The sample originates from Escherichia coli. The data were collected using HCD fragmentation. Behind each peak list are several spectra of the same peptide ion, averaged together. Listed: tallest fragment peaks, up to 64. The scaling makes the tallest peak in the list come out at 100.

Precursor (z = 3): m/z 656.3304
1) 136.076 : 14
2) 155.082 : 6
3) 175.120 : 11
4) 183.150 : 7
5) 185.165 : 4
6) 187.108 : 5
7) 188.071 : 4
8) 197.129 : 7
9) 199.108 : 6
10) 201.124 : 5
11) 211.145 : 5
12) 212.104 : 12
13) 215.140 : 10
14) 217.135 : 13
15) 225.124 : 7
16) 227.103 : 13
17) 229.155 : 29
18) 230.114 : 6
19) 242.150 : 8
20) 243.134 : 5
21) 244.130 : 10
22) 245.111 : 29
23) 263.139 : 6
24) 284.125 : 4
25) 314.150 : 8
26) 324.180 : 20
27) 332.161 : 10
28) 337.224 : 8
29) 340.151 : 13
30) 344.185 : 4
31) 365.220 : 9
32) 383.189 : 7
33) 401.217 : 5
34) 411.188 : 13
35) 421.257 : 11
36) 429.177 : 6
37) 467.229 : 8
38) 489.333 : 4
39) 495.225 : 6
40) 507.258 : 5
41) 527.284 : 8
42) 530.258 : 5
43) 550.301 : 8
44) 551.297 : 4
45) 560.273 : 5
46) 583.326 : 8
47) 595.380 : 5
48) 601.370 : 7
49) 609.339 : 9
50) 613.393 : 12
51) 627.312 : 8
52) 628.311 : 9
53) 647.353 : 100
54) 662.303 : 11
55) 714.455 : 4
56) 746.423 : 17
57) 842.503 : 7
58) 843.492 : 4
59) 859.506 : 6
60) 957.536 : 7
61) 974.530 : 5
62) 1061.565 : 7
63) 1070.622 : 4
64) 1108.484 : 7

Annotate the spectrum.
175.120	y1
421.257	y3
550.301	y4
647.353	y5
324.180	y5++
746.423	y6
859.506	y7
974.530	y8
1061.565	y9
242.150	b2
662.303	b6
1108.484	b10
225.124	b2-NH3
314.150	int PFS-H2O
332.161	int PFS
560.273	int PFSDL
551.297	y4 isotope

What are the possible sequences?
LQSMMAPFSDLVPEVFR
Match probability: 99%